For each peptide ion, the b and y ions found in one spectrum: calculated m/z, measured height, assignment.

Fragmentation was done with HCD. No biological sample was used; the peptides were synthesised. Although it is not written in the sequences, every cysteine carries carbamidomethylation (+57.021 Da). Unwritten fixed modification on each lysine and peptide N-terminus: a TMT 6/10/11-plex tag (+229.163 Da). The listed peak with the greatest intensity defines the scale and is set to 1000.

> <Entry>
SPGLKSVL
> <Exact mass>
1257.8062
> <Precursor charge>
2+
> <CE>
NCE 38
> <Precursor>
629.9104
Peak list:
231.17  50 [y2]
317.20  1000 [b1]
318.20  80 [y3]
414.26  10 [b2]
471.31  220 [b5++]
471.81  300 [y7++]
514.83  440 [b6++]
564.36  430 [b7++]
584.36  100 [b4]
675.46  130 [y4]
845.57  70 [y6]
941.62  30 [b5]
942.62  740 [y7]
$$$$

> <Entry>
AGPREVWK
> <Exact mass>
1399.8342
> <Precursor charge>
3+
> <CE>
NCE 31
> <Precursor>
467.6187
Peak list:
281.68  100 [y2++]
301.21  110 [b1]
306.19  340 [b4++]
331.22  30 [y3++]
358.23  260 [b2]
370.72  240 [b5++]
376.28  790 [y1]
420.25  90 [b6++]
513.29  120 [b7++]
550.82  150 [y7++]
562.36  1000 [y2]
661.42  270 [y3]
790.47  240 [y4]
839.49  30 [b6]
1025.57  20 [b7]
$$$$

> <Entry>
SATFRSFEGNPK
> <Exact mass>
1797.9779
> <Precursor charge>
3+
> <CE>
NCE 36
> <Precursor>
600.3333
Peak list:
237.17  230 [y2++]
317.20  170 [b1]
376.28  240 [y1]
388.24  100 [b2]
396.73  220 [b5++]
440.25  60 [b6++]
473.33  1000 [y2]
489.29  220 [b3]
513.78  20 [b7++]
578.30  270 [b8++]
582.32  20 [y8++]
587.37  80 [y3]
606.81  70 [b9++]
636.36  120 [b4]
644.39  430 [y4]
655.86  50 [y9++]
663.84  310 [b10++]
706.38  60 [y10++]
712.36  60 [b11++]
741.90  140 [y11++]
773.44  140 [y5]
792.46  20 [b5]
920.50  80 [y6]
1007.54  140 [y7]
1155.60  50 [b8]
1212.62  50 [b9]
1326.66  130 [b10]
$$$$